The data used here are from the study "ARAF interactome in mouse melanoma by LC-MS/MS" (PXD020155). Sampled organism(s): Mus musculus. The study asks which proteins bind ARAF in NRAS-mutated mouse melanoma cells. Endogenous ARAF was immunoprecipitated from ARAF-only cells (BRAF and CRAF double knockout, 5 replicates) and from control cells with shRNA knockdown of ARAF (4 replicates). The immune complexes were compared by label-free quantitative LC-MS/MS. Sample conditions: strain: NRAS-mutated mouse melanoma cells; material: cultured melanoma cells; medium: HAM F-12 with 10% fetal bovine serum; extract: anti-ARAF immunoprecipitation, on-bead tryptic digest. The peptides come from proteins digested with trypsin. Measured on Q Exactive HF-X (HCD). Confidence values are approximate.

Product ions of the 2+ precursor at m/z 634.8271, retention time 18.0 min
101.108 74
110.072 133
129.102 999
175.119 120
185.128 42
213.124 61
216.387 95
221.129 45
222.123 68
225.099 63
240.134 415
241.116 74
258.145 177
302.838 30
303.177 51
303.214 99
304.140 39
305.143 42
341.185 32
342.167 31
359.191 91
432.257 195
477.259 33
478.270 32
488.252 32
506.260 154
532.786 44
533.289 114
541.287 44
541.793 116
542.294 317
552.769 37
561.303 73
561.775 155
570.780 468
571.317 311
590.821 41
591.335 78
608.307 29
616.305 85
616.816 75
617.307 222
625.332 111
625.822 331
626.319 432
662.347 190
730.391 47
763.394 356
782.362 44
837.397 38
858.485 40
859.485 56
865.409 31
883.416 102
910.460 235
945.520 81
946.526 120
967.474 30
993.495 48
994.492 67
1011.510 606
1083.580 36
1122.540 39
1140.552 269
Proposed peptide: KETFTTEERK [99%]
Molecular formula: C54H89N15O20
Share of listed intensity explained: 65%
Backbone bonds with an ion: 9 of 9
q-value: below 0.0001
Protein: 2-oxoadipate dehydrogenase complex component E1 (Dhtkd1, A2ATU0)
Location: 156-165
Organism: Mus musculus
Measured neutral mass: 1267.640 Da
Assigned peaks: 101.108 = a1, 129.102 = y1-H2O, 240.134 = b2-H2O, 241.116 = b2-NH3, 258.145 = b2, 303.214 = y2, 341.185 = b3-H2O, 342.167 = b3-NH3, 359.191 = b3, 432.257 = y3, 488.252 = b4-H2O, 506.260 = b4, 552.769 = b9-H2O++, 561.303 = y4, 561.775 = b9++, 570.780 = y9++, 625.822 = precursor-H2O++, 626.319 = precursor-NH3++, 662.347 = y5, 763.394 = y6, 837.397 = b7, 910.460 = y7, 993.495 = y8-H2O, 994.492 = y8-NH3, 1011.510 = y8, 1122.540 = b9, 1140.552 = y9